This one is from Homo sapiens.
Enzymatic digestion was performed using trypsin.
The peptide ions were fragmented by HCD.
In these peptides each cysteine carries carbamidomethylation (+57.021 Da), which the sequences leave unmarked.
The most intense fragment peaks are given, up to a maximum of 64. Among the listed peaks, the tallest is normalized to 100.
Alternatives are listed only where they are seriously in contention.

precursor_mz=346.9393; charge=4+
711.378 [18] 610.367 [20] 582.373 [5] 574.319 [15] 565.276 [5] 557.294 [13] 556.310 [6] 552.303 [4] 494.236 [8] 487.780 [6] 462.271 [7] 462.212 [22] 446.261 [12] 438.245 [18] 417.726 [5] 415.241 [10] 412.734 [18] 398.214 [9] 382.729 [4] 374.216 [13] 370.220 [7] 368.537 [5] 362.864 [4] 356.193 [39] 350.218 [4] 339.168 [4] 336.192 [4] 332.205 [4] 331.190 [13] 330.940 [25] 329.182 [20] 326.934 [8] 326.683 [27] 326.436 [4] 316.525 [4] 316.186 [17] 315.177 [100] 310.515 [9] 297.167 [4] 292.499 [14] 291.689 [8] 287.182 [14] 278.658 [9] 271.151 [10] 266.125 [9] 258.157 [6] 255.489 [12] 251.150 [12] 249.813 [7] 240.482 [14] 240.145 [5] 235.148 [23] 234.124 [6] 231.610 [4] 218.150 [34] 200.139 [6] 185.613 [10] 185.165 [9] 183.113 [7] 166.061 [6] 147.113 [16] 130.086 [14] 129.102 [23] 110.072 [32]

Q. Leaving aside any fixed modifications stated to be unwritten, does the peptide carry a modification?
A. Yes. To be listed: oxidation on M4.

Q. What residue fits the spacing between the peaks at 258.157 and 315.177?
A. The spacing comes out at 57.020. That corresponds to glycine (G), residue mass 57.021.

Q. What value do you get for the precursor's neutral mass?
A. Result 1383.728 Da; calc: (m/z − 1.00728) × 4.

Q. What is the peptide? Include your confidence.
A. RTGM[Oxidation]VIHQVEAK (confidence 99%)

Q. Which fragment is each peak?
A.
H immonium: 110.07
y1-H2O: 129.10
y1-NH3: 130.09
y1: 147.11
y2-H2O: 200.14
y2: 218.15
b4++: 231.61
b2-H2O: 240.15
int. IH: 251.15
b2: 258.16
int. HQ: 266.13
y5-H2O++: 278.66
a3: 287.18
b3-H2O: 297.17
b3: 315.18
y3-H2O: 329.18
p-CH4SO++++: 330.94
p-CH4SO++++ M+1: 331.19
int. VIH: 350.22
y6++: 356.19
b4-CH4SO: 398.21
y7++: 412.73
y4: 446.26
b4: 462.21
y8++: 462.27
int. HQVE: 494.24
y5-H2O: 556.31
y5-NH3: 557.29
y5: 574.32
b6-CH4SO: 610.37
y6: 711.38